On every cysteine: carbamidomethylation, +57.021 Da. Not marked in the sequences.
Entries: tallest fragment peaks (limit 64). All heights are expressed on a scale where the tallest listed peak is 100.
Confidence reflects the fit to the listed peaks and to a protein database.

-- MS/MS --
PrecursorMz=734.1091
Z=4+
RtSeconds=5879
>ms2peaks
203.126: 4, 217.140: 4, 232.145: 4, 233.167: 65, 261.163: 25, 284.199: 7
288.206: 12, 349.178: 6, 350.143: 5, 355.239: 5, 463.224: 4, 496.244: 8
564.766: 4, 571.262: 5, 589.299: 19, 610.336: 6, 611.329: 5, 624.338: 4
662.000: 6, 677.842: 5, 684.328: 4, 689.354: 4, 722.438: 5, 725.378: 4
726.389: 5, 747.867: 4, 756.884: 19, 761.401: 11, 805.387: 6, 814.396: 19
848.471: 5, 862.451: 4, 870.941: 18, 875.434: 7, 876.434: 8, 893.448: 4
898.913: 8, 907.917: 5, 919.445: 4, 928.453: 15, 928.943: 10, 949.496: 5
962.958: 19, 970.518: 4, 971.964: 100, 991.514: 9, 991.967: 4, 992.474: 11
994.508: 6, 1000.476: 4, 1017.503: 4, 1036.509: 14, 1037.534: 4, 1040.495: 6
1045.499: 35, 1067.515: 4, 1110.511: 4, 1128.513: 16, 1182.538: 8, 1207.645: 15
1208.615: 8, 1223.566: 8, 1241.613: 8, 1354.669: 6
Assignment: GLLALGDYMNVQCHACIGGTNVGEDIR - 0.60
Neutral mass: 2932.407 Da
What each peak is: b(3) (284.199); y(2) (288.206); b(4) (355.239); y(5) (589.299); y(18)-NH3 2+ (991.967); y(18) 2+ (1000.476); y(10) (1017.503)

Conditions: The biological material was derived from Homo sapiens. Conditions of this sample: strain: HK-2; material: cells. Peptides were produced with trypsin as the protease. The spectra come from Q Exactive, and fragmentation was by HCD.